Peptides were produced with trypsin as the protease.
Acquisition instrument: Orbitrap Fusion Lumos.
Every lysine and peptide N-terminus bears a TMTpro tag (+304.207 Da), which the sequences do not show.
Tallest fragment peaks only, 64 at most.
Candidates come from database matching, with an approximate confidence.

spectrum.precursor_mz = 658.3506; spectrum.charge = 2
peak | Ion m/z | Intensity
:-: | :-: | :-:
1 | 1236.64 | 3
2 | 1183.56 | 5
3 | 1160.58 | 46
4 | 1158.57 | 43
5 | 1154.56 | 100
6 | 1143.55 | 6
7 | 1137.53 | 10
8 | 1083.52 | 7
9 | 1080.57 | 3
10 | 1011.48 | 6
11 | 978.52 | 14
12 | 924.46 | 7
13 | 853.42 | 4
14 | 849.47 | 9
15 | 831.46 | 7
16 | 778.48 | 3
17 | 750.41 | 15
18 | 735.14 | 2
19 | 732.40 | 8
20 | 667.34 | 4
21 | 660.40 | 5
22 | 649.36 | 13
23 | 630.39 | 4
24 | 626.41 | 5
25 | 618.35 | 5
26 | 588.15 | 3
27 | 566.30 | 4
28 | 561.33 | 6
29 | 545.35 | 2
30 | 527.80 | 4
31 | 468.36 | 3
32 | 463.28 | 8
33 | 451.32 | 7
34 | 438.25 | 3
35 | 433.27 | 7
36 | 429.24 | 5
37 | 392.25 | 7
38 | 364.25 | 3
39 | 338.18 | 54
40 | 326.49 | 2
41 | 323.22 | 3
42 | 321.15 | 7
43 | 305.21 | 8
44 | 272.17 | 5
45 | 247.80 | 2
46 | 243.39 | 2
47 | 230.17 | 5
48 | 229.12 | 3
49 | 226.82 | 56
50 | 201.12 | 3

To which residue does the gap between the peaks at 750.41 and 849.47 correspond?
The gap comes to 99.06. The residue that fits is valine (V), residue mass 99.07.

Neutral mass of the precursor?
By the relation M = (m/z − 1.00728) × 2, M is 1314.687 Da.

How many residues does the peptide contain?
8 residues long.

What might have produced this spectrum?
1. SAWTVEYR (almost certain)

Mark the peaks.
305.21 = whole tag | 321.15 = y2-NH3+ | 338.18 = y2+ | 364.25 = a1+ | 392.25 = b1+ | 463.28 = b2+ | 566.30 = y4+ | 649.36 = b3+ | 667.34 = y5+ | 732.40 = b4-H2O+ | 750.41 = b4+ | 831.46 = b5-H2O+ | 849.47 = b5+ | 853.42 = y6+ | 924.46 = y7+ | 978.52 = b6+

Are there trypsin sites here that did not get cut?
No site was missed.

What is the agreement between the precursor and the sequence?
Compared with the calculated m/z (658.3519), the error amounts to -2.0 ppm.

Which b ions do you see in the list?
b1, b2, b3, b4, b5 and b6.

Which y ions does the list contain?
y2, y4, y5, y6 and y7.